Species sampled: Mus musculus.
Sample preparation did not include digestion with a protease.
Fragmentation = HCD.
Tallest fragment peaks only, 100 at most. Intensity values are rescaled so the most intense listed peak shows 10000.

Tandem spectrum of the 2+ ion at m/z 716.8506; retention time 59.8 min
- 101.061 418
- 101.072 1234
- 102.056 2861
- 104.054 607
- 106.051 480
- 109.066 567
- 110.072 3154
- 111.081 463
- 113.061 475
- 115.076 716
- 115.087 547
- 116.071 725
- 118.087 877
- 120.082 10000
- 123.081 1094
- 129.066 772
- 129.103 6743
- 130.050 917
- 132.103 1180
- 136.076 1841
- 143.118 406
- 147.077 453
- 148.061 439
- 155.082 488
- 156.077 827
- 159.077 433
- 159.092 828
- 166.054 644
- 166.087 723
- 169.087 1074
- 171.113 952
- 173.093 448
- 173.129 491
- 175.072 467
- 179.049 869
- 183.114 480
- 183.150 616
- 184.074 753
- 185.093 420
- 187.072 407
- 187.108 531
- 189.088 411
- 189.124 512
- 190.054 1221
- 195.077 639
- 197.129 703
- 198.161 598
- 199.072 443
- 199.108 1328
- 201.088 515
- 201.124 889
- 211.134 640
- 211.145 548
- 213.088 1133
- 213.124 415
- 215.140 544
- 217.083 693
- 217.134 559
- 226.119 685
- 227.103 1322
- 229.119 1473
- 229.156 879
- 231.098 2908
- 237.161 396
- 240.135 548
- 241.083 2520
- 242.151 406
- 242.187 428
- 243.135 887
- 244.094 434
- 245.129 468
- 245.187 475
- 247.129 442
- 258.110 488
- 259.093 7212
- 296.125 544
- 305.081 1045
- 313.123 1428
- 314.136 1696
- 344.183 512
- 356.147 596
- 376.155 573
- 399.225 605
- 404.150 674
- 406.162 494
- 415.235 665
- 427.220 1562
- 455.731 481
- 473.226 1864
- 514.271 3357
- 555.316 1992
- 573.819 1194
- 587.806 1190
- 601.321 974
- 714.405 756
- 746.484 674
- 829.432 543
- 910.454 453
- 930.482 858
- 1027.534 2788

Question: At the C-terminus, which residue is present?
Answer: V, valine.

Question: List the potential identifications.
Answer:
1. EEFPTDLKPEEV (confidence 99%)

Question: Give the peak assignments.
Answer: 118.087 is y1, 247.129 is y2, 473.226 is y4, 601.321 is y5, 714.405 is y6, 829.432 is y7, 930.482 is y8, 1027.534 is y9, 514.271 is y9++, 587.806 is y10++, 259.093 is b2, 406.162 is b3, 229.119 is y2-H2O, 241.083 is b2-H2O, 102.056 is a1, 231.098 is a2, 296.125 is internal-PTD-H2O, 314.136 is internal-PTD, 356.147 is internal-PEE, 427.220 is internal-PTDL, 555.316 is internal-PTDLK, 120.082 is imm(F)

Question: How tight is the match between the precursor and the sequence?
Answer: Calculated m/z 716.8457 implies an error of +6.8 ppm.

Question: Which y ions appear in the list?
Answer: y1, y2, y4, y5, y6, y7, y8, y9 and y10.

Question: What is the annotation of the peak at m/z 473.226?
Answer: m/z 473.226 is due to y4, that is, the last 4 residues (PEEV), charge 1+.

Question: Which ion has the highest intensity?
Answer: At m/z 120.082 the ion is imm(F), which denotes the immonium ion of phenylalanine.